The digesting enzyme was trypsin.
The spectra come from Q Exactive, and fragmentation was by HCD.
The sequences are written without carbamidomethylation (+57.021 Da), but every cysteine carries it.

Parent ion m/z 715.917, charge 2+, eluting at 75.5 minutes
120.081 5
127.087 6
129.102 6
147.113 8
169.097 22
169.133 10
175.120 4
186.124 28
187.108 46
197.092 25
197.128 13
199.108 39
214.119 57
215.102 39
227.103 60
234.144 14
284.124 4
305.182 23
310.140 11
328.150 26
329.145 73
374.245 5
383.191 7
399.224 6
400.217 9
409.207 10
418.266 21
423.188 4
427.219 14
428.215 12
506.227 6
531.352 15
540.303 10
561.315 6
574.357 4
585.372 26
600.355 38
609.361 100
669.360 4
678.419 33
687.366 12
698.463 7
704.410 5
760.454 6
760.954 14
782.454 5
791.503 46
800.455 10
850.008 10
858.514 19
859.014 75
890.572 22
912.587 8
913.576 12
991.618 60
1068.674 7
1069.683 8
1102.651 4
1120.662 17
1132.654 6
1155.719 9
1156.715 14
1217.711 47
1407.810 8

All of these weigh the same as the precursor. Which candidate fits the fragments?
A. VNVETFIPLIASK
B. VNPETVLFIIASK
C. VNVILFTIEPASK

B; VNPETVLFIIASK. Looking at matched b and y ions, we get 8 for A, 13 for B and 6 for C.

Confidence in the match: confident
Fragment assignments: 147.113 y1, 234.144 y2, 305.182 y3, 418.266 y4, 531.352 y5, 678.419 y6, 791.503 y7, 890.572 y8, 991.618 y9, 1120.662 y10, 1217.711 y11, 609.361 y11++, 214.119 b2, 129.102 y1-H2O, 1102.651 y10-H2O, 600.355 y11-H2O++, 197.092 b2-NH3, 423.188 b4-NH3, 186.124 a2, 199.108 internal-PE-CO, 227.103 internal-PE, 310.140 internal-PET-H2O, 328.150 internal-PET, 374.245 internal-LFI, 427.219 internal-PETV, 540.303 internal-PETVL, 120.081 imm(F)
Probably co-isolated: DVNVPVIGGHSGVTIIPLLSR (3+), giving 175.120 y1, 215.102 b2, 329.145 b3, 428.215 b4, 585.372 y5, 912.587 y8, 1068.674 y10